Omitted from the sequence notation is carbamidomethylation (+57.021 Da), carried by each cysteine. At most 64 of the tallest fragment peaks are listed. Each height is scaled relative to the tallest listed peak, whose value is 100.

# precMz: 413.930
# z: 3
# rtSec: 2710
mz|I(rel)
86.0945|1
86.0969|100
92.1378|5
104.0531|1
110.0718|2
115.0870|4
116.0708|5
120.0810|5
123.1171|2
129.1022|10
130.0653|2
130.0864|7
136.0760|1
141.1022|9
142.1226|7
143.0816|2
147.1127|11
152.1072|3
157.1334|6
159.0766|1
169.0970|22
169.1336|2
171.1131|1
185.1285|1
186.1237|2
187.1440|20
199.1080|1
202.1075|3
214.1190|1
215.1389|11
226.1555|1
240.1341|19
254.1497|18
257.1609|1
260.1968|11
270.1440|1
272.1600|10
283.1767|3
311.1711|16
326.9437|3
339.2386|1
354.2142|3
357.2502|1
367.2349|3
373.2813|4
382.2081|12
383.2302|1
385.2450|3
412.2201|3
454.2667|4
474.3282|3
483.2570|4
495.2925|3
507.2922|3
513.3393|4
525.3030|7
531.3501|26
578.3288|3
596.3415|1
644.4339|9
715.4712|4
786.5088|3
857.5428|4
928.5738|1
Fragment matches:
147.1127: y1 +K
260.1968: y2 +L
373.2813: y3 +L
187.1440: y3 2+
474.3282: y4 +T
531.3501: y5 +G
644.4339: y6 +L
715.4712: y7 +A
786.5088: y8 +A
857.5428: y9 +A
928.5738: y10 +A
215.1389: b2 +IT
383.2302: b4 +PA
454.2667: b5 +A
525.3030: b6 +A
596.3415: b7 +A
129.1022: y1-H2O
130.0864: y1-NH3
513.3393: y5-H2O
385.2450: y8-NH3 2+
507.2922: b6-H2O
578.3288: b7-H2O
115.0870: internal-AA-CO
141.1022: internal-PA-CO
143.0816: internal-AA
157.1334: internal-AL-CO
159.0766: internal-GT
169.0970: internal-PA
171.1131: internal-LG
185.1285: internal-AL
199.1080: internal-TP
214.1190: internal-AAA
240.1341: internal-PAA
254.1497: internal-LGT-H2O
270.1440: internal-TPA
272.1600: internal-LGT
311.1711: internal-PAAA
382.2081: internal-PAAAA
495.2925: internal-PAAAAL
86.0969: imm(L/I)
Candidates:
1. ITPAAAALGTLLK | 99%
Chemical formula: C57H102N14O16
Calculated monoisotopic mass: 1238.7598 Da
Intensity explained: 85%
Bonds covered: 11 of 12
Taxon: Roseburia intestinalis

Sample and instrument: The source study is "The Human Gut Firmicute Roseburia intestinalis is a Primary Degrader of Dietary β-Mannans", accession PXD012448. Sample: Roseburia intestinalis L1-82. The sample: strain: L1-82; genome: PRJNA30005; medium: YCFA with 0.5% acetylated galactoglucomannan; time: mid-exponential phase. Cleaved with trypsin. Measured on Q Exactive (HCD).